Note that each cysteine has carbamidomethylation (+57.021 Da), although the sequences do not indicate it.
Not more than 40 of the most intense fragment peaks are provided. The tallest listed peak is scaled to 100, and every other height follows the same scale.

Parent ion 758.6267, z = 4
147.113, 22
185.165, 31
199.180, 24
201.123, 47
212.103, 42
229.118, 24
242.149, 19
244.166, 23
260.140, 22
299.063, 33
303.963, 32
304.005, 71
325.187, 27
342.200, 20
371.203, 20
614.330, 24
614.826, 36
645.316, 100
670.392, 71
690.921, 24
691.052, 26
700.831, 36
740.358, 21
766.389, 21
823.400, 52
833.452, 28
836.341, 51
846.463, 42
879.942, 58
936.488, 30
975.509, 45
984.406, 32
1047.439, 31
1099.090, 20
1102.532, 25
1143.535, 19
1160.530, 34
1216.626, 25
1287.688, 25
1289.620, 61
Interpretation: DSGEGYQVPNIILDIQPGGNHVIEDSHK - strong
Elemental formula: C131H203N37O46 | Calculated mass: 3030.4683 Da | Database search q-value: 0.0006 | Protein match: Prolyl endopeptidase (PREPL, F1MZK8) | Residues: 670-697 | Precursor neutral mass: 3030.478 Da | Order not fixed by the main ion series: D1-V8, P9-N10, D14-Q16, P17-D25, S26-H27
Fragment ions: y1+ = 147.113; internal PGG = 212.103; internal QVP = 325.187; internal ILD = 342.200; y3+ = 371.203; y12++ = 645.316; y13-NH3++ = 700.831; y15++ = 823.400; b8+ = 836.341; y16++ = 879.942; y17++ = 936.488; b10+ = 1047.439; b11+ = 1160.530; y12+ = 1289.620

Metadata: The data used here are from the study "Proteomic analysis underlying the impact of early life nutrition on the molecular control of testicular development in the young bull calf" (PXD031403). The biological material was derived from Bos taurus. Digestion was done with trypsin. Mass spectrometer Q Exactive, fragmentation HCD.